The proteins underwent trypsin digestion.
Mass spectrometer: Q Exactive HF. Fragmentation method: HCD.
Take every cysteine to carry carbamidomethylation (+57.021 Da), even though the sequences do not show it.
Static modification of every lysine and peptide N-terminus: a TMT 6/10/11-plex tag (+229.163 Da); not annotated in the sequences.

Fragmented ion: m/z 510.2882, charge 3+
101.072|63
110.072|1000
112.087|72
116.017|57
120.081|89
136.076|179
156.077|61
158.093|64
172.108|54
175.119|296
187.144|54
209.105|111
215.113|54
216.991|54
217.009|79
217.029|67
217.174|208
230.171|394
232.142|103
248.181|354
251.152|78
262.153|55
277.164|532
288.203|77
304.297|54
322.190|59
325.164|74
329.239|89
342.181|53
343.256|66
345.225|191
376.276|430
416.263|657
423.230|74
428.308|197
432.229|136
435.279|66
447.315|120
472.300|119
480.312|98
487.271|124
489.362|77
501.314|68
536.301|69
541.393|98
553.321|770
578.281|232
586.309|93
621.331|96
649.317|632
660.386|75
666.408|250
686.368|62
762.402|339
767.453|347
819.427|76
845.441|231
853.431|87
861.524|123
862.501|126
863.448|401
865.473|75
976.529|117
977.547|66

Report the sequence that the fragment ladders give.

Charge 3+ and m/z 510.2882 put the neutral mass of the precursor at 1527.843 Da.

Reading the y ions from the C-terminus, with water plus a proton (19.018) as the start:
y1 175.119: +156.101 = R
y2 232.142: +57.023 = G
y3 345.225: +113.083 = L/I
y4 416.263: +71.038 = A
y5 553.321: +137.058 = H
y6 666.408: +113.087 = L/I
y7 767.453: +101.045 = T
Intact peptide (MH+) less the final y ion: 761.40 = an unread stretch

The b-ion series, read from the N-terminus, with a start of 1.007 (one proton):
b 578.281: +577.274 = an unread stretch
b 649.317: +71.036 = A
b 762.402: +113.085 = L/I
b 863.448: +101.046 = T
b 976.529: +113.081 = L/I

Result: {577.274}ALTLHALGR, incomplete where a mass is shown. L stands for leucine or isoleucine, which have the same mass.

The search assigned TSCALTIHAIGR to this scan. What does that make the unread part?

577.274 = (tmt)-TSC(cam) (calculated 577.273)
Total: 1527.839 Da calculated, 1527.843 Da from the precursor.

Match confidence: 99%
Peak labels: 175.12 [y1], 232.14 [y2], 345.23 [y3], 416.26 [y4], 553.32 [y5], 277.16 [y5^2], 666.41 [y6], 767.45 [y7], 578.28 [b3], 649.32 [b4], 762.40 [b5], 863.45 [b6], 976.53 [b7], 158.09 [y1-17], 215.11 [y2-17], 536.30 [y5-17], 845.44 [b6-18], 209.11 [internal-HA], 251.15 [internal-IH], 322.19 [internal-IHA], 110.07 [immonium H], 112.09 [immonium R-17], 230.17 [cleaved tag]